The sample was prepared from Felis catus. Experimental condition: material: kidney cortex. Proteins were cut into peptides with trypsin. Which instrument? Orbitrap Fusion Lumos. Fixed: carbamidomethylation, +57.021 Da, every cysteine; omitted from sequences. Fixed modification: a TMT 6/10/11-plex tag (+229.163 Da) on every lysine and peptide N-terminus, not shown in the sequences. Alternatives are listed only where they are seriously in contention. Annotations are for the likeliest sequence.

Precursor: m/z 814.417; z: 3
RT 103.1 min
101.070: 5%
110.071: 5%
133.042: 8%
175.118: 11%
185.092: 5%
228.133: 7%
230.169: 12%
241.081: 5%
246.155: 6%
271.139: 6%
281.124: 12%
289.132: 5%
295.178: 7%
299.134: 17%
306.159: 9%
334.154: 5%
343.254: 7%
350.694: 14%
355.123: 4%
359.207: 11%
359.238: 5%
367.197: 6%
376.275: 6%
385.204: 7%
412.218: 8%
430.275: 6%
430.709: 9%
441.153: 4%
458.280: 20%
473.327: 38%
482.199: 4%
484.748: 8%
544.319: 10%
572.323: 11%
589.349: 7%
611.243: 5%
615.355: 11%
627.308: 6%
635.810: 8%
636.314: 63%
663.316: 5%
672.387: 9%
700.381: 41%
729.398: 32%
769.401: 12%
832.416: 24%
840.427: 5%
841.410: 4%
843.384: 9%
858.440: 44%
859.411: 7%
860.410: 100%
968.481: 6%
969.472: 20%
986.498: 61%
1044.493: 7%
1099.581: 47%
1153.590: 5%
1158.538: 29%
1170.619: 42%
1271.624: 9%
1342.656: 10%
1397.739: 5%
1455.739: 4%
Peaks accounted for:
175.118 y1 +R
246.155 y2 +A
359.238 y3 +L
430.275 y4 +A
544.319 y5 +N
615.355 y6 +A
729.398 y7 +N
858.440 y8 +E
986.498 y9 +Q
1099.581 y10 +I
1170.619 y11 +A
1397.739 y13 +NL
343.254 b1 +I
458.280 b2 +D
572.323 b3 +N
700.381 b4 +Q
860.410 b5 +C
1044.493 b7 +PS
1158.538 b8 +N
1271.624 b9 +L
1342.656 b10 +A
1455.739 b11 +I
840.427 y8-H2O
841.410 y8-NH3
968.481 y9-H2O
969.472 y9-NH3
484.748 y9-H2O²⁺
1153.590 y11-NH3
843.384 b5-NH3
672.387 a4
832.416 a5
185.092 internal PS
228.133 internal NL
281.124 internal PSN-H2O
299.134 internal PSN
412.218 internal PSNL
101.070 Q immonium
133.042 C(cam) immonium
230.169 intact tag
Top hit: IDNQCPSNLAIQENANALAR (confident, 99%)
Formula: C98[13C]4H170N31[15N]O35S | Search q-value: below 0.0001 | Protein: Fructose-bisphosphate aldolase (ALDOB, A0ABI7WN22) | Residues: 182-201 | Taxon: Felis catus | Order not shown by the fragments: P6-S7